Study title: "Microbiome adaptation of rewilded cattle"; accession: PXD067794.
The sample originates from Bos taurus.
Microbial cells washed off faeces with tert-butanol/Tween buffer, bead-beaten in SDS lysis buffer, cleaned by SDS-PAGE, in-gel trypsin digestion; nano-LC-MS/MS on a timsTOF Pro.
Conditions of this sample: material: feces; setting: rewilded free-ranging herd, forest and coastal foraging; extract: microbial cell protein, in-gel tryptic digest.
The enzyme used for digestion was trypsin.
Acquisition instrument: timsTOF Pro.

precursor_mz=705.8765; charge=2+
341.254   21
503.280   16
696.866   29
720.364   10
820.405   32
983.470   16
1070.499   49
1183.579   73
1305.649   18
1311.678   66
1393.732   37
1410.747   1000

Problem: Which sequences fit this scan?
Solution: VKISYTSELENK 99%

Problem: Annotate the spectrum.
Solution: 503.280: y4; 820.405: y7; 983.470: y8; 1070.499: y9; 1183.579: y10; 1311.678: y11; 341.254: b3; 696.866: prec-H2O²⁺; 1410.747: prec

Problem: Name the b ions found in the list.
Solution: b3.